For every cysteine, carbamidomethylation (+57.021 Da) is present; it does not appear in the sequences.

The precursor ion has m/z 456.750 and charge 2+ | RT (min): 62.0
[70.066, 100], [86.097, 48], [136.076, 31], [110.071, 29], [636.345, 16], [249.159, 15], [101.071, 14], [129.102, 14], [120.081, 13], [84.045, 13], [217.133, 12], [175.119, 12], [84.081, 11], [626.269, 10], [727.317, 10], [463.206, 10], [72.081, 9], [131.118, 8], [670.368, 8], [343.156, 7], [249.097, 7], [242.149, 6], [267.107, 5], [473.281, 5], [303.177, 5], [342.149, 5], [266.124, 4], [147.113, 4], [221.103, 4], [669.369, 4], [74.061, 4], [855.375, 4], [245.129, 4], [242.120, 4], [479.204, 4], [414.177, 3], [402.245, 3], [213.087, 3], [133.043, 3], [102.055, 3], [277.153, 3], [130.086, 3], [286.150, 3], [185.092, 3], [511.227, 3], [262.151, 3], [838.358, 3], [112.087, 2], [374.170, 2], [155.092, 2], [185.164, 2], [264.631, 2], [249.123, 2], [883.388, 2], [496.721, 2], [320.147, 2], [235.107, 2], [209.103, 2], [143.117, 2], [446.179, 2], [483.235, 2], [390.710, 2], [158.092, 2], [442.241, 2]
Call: YIYAVAGR
Estimated probability: 99%
Not ruled out: none close
Calculated mass: 911.4865 Da
Bonds covered: 5 of 7
Source protein: Kelch-like protein 22 (Klhl22, Q99JN2)
Fragment annotation:
[70.066, 100] [n/a], [86.097, 48] [Imm-L/I], [136.076, 31] [Imm-Y], [110.071, 29] [n/a], [636.345, 16] [y6], [249.159, 15] [a2], [101.071, 14] [n/a], [129.102, 14] [n/a], [120.081, 13] [n/a], [84.045, 13] [n/a], [217.133, 12] [n/a], [175.119, 12] [y1], [84.081, 11] [n/a], [626.269, 10] [n/a], [727.317, 10] [n/a], [463.206, 10] [n/a], [72.081, 9] [Imm-V], [131.118, 8] [n/a], [670.368, 8] [n/a], [343.156, 7] [n/a], [249.097, 7] [n/a], [242.149, 6] [internal-AVA], [267.107, 5] [n/a], [473.281, 5] [y5], [303.177, 5] [y3], [342.149, 5] [n/a], [266.124, 4] [n/a], [147.113, 4] [n/a], [221.103, 4] [n/a], [669.369, 4] [n/a], [74.061, 4] [n/a], [855.375, 4] [n/a], [245.129, 4] [n/a], [242.120, 4] [n/a], [479.204, 4] [n/a], [414.177, 3] [n/a], [402.245, 3] [y4], [213.087, 3] [n/a], [133.043, 3] [n/a], [102.055, 3] [n/a], [277.153, 3] [b2], [130.086, 3] [n/a], [286.150, 3] [y3-NH3], [185.092, 3] [n/a], [511.227, 3] [n/a], [262.151, 3] [n/a], [838.358, 3] [n/a], [112.087, 2] [Imm-R-NH3], [374.170, 2] [n/a], [155.092, 2] [n/a], [185.164, 2] [n/a], [264.631, 2] [n/a], [249.123, 2] [n/a], [883.388, 2] [n/a], [496.721, 2] [n/a], [320.147, 2] [n/a], [235.107, 2] [n/a], [209.103, 2] [n/a], [143.117, 2] [n/a], [446.179, 2] [n/a], [483.235, 2] [n/a], [390.710, 2] [n/a], [158.092, 2] [y1-NH3], [442.241, 2] [n/a]

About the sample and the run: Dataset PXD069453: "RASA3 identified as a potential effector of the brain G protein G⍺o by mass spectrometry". The sample derives from Mus musculus. The sample: material: whole brain lysate immunoprecipitate; treatment: anti-Gαo IP, GDP; dose: 100 µM nucleotide; extract: gel plug in-gel tryptic digest. Digestion protease: trypsin. The instrument used was Q Exactive Plus.